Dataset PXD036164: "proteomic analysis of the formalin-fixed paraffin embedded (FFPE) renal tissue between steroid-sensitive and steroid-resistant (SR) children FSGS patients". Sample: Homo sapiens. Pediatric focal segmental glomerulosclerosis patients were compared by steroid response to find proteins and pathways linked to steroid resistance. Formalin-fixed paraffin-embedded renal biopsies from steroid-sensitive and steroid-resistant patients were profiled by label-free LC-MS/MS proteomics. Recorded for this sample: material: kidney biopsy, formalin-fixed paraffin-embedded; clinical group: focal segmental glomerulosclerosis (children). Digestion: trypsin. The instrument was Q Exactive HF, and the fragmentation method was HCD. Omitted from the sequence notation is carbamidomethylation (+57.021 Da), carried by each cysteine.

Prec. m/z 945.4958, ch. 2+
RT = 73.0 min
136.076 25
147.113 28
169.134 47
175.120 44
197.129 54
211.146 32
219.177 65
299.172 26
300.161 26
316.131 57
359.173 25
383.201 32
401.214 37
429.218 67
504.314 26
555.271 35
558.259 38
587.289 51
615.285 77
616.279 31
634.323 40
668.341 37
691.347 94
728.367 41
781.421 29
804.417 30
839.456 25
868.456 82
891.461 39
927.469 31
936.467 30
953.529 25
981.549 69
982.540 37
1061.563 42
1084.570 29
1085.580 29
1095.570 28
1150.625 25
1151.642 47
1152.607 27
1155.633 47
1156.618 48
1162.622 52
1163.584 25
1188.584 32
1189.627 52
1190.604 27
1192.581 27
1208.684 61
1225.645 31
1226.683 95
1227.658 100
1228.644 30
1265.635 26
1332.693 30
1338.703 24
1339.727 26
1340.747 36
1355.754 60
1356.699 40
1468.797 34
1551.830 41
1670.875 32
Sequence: [+27.9949]-TWIEGLTGLSIGPDFQK (90%)
PTMs: formylation on the N-terminus | Error: +10.6 ppm | Explained intensity: 25% | Protein: Calponin-2 (CNN2, Q99439) | Location: 36-52 | Order not fixed by the main ion series: T1-W2, G8-L9, S10-I11, P13-Q16
Explained peaks:
691.347	y6
615.285	b5
429.218	b3
316.131	b2
1162.622	y11
587.289	a5
1061.563	y10
728.367	b6
634.323	y5
891.461	y8
558.259	b4
401.214	a3
147.113	y1